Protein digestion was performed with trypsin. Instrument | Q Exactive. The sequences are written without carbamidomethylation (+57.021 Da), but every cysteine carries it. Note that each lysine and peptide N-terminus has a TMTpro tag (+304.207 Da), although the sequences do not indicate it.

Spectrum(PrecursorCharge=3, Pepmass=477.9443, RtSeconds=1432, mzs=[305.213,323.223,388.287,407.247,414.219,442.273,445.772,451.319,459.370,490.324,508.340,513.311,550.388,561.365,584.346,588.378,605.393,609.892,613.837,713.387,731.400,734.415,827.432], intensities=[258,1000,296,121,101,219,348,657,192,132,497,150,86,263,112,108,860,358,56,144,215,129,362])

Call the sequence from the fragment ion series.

The precursor has m/z 477.9443 and charge 3+, which gives a neutral mass of 1430.811 Da.

y ions: C-terminus first, starting mass water plus a proton (19.018):
y1 451.319: +432.301 = K(+304.21)
y2 508.340: +57.021 = G
y3 605.393: +97.053 = P
Final y -> MH+: 826.43 = a stretch of undetermined residues

b ladder, read from the N-terminal end, beginning with a proton (1.007):
b1 442.273: +441.266 = H with the terminal +304.21
b2 513.311: +71.038 = A
b3 584.346: +71.035 = A
b4 713.387: +129.041 = E
b5 827.432: +114.045 = N
Gap from the last b ion to MH+ - H2O: 586.38 = a stretch of undetermined residues

HAAENPGK, calculated mass 1430.813 Da, is the peptide that was matched.

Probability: 0.99
Peak identities: 451.319 y1 | 508.340 y2 | 605.393 y3 | 442.273 b1 | 513.311 b2 | 584.346 b3 | 713.387 b4 | 827.432 b5 | 414.219 b5++ | 305.213 cleaved tag